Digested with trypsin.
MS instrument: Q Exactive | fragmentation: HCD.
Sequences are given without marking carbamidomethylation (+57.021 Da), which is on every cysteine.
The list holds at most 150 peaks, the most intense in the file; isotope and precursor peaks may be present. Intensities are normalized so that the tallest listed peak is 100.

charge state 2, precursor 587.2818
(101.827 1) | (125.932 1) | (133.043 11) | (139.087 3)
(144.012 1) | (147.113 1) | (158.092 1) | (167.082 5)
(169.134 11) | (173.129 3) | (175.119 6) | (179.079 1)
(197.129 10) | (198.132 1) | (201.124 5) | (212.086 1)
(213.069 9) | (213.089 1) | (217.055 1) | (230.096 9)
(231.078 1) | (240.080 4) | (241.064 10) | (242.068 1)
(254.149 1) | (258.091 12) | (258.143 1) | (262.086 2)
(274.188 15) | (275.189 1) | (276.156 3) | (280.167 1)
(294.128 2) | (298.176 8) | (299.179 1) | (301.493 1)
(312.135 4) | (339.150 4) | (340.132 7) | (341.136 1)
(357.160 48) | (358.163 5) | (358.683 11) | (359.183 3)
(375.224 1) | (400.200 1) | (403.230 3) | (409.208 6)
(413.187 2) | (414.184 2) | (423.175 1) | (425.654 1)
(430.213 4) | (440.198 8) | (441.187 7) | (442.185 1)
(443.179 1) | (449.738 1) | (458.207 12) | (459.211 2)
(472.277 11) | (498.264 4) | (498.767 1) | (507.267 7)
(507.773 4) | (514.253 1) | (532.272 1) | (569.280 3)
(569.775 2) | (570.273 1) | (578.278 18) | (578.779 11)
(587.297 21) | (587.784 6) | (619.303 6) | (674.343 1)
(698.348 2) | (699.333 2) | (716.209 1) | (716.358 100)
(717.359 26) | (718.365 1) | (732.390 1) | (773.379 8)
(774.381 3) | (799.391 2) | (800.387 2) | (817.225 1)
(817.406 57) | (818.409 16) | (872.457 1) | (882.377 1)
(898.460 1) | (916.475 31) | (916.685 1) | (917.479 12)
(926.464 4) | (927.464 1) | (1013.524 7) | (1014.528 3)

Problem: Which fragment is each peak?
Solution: 175.119 (y1+), 274.188 (y2+), 403.230 (y3+), 532.272 (y4+), 619.303 (y5+), 716.358 (y6+), 358.683 (y6++), 817.406 (y7+), 409.208 (y7++), 916.475 (y8+), 1013.524 (y9+), 507.267 (y9++), 258.091 (b2+), 357.160 (b3+), 458.207 (b4+), 158.092 (y1-NH3+), 698.348 (y6-H2O+), 699.333 (y6-NH3+), 799.391 (y7-H2O+), 800.387 (y7-NH3+), 400.200 (y7-H2O++), 898.460 (y8-H2O+), 449.738 (y8-H2O++), 498.264 (y9-H2O++), 240.080 (b2-H2O+), 339.150 (b3-H2O+), 440.198 (b4-H2O+), 133.043 (a1+), 230.096 (a2+), 430.213 (a4+), 578.278 (p-H2O++), 169.134 (internal PV-CO), 173.129 (internal VT-CO), 197.129 (internal PV), 201.124 (internal VT), 280.167 (internal PVT-H2O), 298.176 (internal PVT), 358.163 (internal EEV), 443.179 (internal PSEE), 198.132 (internal PV isotope), 275.189 (y2+ isotope), 299.179 (internal PVT isotope), 359.183 (y6++ isotope), 459.211 (b4+ isotope), 498.767 (y9-H2O++ isotope), 507.773 (y9++ isotope), 578.779 (p-H2O++ isotope), 717.359 (y6+ isotope), 718.365 (y6+ 2nd isotope), 818.409 (y7+ isotope), 917.479 (y8+ isotope), 1014.528 (y9+ isotope)

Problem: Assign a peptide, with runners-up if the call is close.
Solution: CPVTPSEEVR [99%]

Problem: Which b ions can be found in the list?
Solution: b2, b3 and b4.

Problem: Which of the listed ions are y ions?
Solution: y1, y2, y3, y4, y5, y6, y7, y8 and y9.

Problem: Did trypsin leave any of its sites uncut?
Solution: No.